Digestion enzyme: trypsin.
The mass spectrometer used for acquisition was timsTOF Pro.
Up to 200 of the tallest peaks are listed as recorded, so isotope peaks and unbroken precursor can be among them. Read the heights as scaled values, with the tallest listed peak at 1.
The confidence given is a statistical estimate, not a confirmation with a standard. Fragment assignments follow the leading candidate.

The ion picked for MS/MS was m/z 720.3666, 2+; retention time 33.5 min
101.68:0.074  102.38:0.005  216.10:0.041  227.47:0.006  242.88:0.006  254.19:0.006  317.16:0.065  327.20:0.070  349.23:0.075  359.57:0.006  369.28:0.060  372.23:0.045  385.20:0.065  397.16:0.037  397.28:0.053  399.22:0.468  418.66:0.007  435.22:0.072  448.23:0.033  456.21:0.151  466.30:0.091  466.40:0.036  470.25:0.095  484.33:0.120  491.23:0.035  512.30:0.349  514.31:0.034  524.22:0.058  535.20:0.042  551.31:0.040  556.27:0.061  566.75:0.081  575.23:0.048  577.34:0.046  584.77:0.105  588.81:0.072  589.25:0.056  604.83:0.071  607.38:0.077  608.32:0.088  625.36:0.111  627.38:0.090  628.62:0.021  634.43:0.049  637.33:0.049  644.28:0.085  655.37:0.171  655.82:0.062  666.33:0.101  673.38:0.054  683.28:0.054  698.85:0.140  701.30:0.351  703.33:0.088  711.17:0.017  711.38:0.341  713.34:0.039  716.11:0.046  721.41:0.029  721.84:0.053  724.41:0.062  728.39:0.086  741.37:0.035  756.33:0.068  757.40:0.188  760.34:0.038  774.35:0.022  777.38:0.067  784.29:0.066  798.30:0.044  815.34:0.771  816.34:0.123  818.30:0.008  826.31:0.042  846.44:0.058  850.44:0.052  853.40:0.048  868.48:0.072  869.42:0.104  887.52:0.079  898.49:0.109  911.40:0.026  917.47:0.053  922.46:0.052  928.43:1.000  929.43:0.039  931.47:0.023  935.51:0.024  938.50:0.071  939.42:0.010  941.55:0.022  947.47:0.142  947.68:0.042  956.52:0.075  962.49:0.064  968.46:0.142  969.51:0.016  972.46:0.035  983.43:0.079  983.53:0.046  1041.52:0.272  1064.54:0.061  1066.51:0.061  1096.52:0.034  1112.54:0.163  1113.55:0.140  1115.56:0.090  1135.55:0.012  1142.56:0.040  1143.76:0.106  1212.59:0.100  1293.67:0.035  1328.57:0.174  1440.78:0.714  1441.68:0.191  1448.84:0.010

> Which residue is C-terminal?
Histidine (H).

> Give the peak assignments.
  456.21 y4
  644.28 y6
  701.30 y7
  815.34 y8
  928.43 y9
  1041.52 y10
  1112.54 y11
  399.22 b4
  512.30 b5
  683.28 y7-H2O
  911.40 y9-NH3
  607.38 b6-H2O
  816.34 y8+i
  929.43 y9+i
  1113.55 y11+i

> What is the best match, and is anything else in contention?
LDVAILNGGMVNSH
ID confidence: firm

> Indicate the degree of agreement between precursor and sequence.
Calculated m/z: 720.3692; error: -3.6 ppm.